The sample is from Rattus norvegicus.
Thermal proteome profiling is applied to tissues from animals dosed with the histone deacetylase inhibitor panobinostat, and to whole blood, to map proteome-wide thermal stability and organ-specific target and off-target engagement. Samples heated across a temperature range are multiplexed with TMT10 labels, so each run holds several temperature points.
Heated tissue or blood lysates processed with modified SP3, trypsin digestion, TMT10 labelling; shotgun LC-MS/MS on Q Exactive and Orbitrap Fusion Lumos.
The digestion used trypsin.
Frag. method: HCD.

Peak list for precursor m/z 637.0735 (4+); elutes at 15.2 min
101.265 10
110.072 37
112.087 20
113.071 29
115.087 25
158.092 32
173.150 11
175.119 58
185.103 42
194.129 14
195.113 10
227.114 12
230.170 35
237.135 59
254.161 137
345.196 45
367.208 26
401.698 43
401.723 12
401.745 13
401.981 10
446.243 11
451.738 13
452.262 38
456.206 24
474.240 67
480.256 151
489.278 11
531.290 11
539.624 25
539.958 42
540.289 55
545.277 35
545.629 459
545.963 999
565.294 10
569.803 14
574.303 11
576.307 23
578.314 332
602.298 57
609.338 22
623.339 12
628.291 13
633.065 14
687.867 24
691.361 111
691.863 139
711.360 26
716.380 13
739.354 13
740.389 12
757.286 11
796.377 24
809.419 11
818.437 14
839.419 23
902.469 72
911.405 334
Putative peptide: (+229.16)-DEAGHGDPRPEPRPTQSVQSR
Match confidence: confident
Also possible: none
Mods: a TMT 6/10/11-plex tag on the N-terminus; Chemical formula: C102[13C]4H170N35[15N]O37; Precursor error: +0.7 ppm; Bonds covered: 13 of 20; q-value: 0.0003; Observed mass: 2544.265 Da; Residues whose order the peaks leave open: P8-R9, P10-E11, P12-R13, P14-Q16, V18-S20
Identified fragments:
110.072	imm. H
112.087	imm. R-NH3
158.092	y1-NH3
175.119	y1
230.170	intact tag
254.161	PR internal
345.196	b1
446.243	a2
451.738	y8++
452.262	PRPT internal
456.206	b7++
474.240	b2
480.256	PRPE internal
489.278	y4
545.277	b3
545.629	y14+++
569.803	y10-NH3++
574.303	a4
576.307	y5
578.314	y10++
602.298	b4
691.361	y12++
691.863	y12++ 13C
711.360	a5
739.354	b5
796.377	b6
809.419	y14-NH3++
902.469	y8
911.405	b7